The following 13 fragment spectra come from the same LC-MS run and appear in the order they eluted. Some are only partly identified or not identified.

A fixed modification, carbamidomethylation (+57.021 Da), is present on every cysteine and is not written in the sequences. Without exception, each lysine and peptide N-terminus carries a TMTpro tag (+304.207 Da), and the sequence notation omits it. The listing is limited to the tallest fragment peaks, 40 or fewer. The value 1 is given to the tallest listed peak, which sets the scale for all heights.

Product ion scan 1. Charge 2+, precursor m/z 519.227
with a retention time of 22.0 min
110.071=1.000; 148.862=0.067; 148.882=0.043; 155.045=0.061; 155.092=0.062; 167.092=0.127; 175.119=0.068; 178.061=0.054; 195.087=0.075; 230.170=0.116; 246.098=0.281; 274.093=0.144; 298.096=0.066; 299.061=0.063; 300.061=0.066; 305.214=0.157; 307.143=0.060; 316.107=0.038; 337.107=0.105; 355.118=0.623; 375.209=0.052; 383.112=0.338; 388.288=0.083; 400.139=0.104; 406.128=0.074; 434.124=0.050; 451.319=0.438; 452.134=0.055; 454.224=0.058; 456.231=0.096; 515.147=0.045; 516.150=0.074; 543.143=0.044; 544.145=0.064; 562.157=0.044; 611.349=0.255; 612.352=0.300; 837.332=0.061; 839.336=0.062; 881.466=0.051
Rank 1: no reliable match

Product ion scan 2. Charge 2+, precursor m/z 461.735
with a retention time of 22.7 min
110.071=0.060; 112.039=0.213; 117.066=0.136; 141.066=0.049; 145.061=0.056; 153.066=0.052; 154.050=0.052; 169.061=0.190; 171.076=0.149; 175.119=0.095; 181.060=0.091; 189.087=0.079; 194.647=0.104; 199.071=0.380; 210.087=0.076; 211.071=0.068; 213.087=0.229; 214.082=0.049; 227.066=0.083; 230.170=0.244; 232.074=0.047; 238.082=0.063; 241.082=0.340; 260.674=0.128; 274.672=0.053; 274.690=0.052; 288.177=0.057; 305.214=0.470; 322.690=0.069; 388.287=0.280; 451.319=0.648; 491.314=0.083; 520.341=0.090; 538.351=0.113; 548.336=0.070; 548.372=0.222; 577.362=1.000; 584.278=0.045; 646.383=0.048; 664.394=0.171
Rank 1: unidentified

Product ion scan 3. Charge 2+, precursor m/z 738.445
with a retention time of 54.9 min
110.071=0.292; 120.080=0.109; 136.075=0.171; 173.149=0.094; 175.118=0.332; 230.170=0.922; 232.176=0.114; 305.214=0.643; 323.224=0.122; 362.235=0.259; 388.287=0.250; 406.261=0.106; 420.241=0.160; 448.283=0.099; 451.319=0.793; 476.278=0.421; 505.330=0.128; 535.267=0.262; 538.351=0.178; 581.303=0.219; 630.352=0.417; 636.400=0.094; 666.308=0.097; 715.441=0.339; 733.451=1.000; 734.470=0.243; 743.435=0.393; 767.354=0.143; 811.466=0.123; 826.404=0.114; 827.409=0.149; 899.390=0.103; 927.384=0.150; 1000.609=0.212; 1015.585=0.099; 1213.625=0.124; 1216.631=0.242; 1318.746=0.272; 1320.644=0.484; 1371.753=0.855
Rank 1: GNPGLPGQK (prob. 90%)
Interpreted peaks:
  733.451 y4
  451.319 y1
  305.214 cleaved tag
  476.278 b2
  630.352 b4
  743.435 b5
  715.441 y4-18
  362.235 b1
  1000.609 y7
  448.283 a2
  636.400 y3
Likely interfering peptide: DDMTCVK, charge 2, m/z 738.89; its peaks: b2 535.267, b3 666.308, b4 767.354, y4 811.466, b5 927.384

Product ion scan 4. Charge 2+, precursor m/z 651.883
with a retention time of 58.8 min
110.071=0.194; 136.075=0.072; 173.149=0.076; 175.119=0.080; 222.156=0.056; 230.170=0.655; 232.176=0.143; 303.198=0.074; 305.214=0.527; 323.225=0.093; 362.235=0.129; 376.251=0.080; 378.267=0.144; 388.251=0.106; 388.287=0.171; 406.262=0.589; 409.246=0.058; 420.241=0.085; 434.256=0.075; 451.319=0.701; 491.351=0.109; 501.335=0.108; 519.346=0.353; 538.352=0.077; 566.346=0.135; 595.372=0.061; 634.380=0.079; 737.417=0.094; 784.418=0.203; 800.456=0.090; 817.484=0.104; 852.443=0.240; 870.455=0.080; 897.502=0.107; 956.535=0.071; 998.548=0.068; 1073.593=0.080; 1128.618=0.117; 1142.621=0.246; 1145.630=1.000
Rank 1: no peptide assigned

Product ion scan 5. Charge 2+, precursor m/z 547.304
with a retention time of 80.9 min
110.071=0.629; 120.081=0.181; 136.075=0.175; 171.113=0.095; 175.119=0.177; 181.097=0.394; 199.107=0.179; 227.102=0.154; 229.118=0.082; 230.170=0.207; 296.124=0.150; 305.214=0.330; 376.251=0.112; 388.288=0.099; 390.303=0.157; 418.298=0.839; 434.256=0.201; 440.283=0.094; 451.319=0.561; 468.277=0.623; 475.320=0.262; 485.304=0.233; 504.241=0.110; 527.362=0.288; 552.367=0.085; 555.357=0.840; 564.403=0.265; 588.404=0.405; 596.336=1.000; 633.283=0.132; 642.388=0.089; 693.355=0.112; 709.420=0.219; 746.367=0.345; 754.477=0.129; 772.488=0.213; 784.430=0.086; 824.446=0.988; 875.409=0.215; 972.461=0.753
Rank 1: none found
Part of the spectrum fits: LHIPELEEAER, charge 3, m/z 547.30; its peaks: y1 175.119, y4 504.241, b2 555.357, y5 633.283, y6 746.367, y7 875.409, y8 972.461

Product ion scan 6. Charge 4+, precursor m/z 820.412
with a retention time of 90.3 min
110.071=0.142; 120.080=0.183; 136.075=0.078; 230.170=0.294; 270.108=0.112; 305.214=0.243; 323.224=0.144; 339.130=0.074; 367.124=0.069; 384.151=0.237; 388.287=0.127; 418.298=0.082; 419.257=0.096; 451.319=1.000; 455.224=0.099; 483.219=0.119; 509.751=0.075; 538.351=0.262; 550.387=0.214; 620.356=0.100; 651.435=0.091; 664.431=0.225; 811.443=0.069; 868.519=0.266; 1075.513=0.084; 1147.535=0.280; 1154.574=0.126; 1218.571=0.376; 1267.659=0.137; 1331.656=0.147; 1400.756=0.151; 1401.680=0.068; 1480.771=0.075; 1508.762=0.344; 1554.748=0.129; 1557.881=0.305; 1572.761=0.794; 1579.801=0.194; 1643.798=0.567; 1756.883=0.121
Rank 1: unassigned

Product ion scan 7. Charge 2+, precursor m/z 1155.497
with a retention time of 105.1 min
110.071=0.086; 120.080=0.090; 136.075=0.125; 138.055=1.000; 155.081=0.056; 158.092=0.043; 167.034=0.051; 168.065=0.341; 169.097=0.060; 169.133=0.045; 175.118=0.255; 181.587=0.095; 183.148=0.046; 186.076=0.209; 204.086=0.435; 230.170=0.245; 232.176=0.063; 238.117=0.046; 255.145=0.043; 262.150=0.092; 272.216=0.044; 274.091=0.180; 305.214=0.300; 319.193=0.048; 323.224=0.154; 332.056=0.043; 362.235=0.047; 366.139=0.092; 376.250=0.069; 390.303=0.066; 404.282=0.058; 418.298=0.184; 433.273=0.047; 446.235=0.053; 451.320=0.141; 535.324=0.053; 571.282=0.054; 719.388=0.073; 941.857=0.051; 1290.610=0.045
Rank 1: unknown

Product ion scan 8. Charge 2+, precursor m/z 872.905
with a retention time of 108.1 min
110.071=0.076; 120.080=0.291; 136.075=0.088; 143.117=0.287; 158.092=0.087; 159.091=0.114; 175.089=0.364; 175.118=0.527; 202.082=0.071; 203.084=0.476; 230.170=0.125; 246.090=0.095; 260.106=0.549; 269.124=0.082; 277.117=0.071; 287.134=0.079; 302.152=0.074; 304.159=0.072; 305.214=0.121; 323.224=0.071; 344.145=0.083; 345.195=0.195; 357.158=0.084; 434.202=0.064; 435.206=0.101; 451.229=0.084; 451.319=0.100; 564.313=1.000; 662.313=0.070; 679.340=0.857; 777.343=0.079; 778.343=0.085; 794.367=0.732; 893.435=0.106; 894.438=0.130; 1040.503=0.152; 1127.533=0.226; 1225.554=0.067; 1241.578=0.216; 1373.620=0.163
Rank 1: unidentified

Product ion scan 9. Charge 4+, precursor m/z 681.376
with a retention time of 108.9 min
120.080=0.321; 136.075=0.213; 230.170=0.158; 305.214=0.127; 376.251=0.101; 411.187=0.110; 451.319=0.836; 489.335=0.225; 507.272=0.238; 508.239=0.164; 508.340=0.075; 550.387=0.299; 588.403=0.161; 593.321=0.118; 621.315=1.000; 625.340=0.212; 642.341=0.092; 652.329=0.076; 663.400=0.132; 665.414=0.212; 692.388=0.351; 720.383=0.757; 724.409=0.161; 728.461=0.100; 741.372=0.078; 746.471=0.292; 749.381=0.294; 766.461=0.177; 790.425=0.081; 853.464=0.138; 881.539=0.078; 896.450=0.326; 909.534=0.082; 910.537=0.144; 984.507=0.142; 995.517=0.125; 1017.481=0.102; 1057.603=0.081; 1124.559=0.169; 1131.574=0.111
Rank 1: SDNVPPPTDLQFVELTDVK (prob. 90%)
Interpreted peaks:
  621.315 b3
  451.319 y1
  720.383 b4
  692.388 a4
  120.080 imm. F
  550.387 y2
  507.272 b2
  665.414 y3
  766.461 y4
  508.239 int. PPPTD
  305.214 cleaved tag
  593.321 a3
  411.187 int. PPTD
  652.329 int. PPTDLQ
Likely interfering peptide: ALVTGYFMQVAHLER, charge 3, m/z 680.37; its peaks: b2 489.335, b3 588.403, y5 625.340, y6 724.409, b5 746.471, b6 909.534

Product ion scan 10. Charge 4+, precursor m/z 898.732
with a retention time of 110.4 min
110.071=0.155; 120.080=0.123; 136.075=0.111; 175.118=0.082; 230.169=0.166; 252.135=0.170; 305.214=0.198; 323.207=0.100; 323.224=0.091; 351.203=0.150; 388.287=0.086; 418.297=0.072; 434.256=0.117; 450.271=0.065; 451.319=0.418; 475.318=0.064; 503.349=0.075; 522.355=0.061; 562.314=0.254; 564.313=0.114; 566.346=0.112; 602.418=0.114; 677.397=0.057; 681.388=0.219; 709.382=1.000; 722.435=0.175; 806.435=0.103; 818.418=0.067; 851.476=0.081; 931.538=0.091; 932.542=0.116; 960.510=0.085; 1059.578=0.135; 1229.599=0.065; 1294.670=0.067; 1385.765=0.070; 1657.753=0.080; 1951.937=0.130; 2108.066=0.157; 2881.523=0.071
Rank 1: no peptide assigned

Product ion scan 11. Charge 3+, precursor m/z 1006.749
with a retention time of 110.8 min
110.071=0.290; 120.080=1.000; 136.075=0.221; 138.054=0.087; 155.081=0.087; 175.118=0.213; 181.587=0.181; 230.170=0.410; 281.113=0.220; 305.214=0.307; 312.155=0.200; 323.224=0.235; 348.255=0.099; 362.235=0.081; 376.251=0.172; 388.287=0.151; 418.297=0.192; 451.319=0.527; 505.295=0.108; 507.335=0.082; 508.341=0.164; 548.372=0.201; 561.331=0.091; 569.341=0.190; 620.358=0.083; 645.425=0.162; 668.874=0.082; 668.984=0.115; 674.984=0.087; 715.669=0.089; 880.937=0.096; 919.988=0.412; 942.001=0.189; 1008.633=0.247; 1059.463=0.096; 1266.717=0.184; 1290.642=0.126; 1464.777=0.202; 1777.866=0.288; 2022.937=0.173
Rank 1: unknown

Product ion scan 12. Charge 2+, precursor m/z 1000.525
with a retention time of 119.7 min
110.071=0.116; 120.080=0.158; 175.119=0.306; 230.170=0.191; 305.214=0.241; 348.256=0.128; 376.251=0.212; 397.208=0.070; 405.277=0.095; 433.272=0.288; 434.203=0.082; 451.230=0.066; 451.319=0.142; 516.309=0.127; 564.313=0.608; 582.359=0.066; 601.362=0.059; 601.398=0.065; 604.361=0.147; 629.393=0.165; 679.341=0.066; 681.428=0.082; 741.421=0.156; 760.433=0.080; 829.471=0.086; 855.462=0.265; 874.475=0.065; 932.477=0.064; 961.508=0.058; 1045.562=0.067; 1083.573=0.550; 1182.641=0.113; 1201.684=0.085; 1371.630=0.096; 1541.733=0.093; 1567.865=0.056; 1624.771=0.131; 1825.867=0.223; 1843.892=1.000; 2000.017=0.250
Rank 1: not identified

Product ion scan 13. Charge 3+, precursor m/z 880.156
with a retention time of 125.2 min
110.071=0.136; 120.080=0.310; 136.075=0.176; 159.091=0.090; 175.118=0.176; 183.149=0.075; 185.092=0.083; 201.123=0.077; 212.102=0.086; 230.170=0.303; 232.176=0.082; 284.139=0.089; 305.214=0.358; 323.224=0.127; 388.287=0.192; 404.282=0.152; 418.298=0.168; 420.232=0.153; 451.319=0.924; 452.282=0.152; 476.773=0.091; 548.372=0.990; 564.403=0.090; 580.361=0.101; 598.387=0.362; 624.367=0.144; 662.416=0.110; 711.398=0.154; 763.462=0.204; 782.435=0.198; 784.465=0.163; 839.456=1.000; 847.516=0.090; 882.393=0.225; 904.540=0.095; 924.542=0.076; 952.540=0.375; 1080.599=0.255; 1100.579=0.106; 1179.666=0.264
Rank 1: not identified

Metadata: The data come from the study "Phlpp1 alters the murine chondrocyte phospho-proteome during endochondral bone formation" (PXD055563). The specimen is from Mus musculus. The sample: material: chondrocytes; extract: total protein (unenriched); fraction: 09. The protease used was trypsin. The peptides were measured on Orbitrap Fusion Lumos.